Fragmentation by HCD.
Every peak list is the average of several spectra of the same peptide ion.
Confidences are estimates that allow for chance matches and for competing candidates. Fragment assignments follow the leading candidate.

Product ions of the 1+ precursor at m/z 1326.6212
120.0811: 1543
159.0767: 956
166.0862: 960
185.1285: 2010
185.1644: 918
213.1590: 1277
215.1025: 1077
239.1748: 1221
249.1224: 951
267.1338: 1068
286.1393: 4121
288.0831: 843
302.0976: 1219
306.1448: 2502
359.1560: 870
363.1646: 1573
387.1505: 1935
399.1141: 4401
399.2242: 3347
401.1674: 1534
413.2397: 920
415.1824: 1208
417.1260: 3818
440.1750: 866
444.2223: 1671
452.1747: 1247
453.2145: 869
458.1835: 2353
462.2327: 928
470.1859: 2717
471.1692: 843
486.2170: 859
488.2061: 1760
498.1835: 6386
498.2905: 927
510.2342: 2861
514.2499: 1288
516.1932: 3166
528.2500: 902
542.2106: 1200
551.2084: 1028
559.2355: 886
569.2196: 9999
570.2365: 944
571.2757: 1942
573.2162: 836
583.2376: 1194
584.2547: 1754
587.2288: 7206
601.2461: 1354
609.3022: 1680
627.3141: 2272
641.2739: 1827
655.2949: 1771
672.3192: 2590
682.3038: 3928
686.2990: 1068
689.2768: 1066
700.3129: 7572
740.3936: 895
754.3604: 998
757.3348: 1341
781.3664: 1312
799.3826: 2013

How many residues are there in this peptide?
The peptide has 13 residues.

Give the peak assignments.
166.0862 = y1 +F, 267.1338 = y2 +T, 528.2500 = y5 +GFG, 627.3141 = y6 +V, 740.3936 = y7 +L, 302.0976 = b3 +EGD, 417.1260 = b4 +D, 516.1932 = b5 +V, 587.2288 = b6 +A, 700.3129 = b7 +L, 799.3826 = b8 +V, 249.1224 = y2-H2O, 306.1448 = y3-H2O, 453.2145 = y4-H2O, 609.3022 = y6-H2O, 569.2196 = b6-H2O, 682.3038 = b7-H2O, 781.3664 = b8-H2O, 159.0767 = a2, 488.2061 = a5, 559.2355 = a6, 672.3192 = a7, 286.1393 = int DVA, 288.0831 = int GDD, 363.1646 = int GFGT, 387.1505 = int GDDV, 399.2242 = int DVAL, 401.1674 = int DDVA, 120.0811 = Imm-F

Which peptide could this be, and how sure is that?
#1 EGDDVALVGFGTF (0.99)

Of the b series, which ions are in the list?
b3, b4, b5, b6, b7 and b8.

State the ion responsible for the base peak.
m/z 569.2196, ion b6-H2O, the first 6 residues (EGDDVA), charge 1+ after loss of water.

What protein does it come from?
DNA-binding protein HU-beta (hupB, P0ACF4), residues 38 to 50.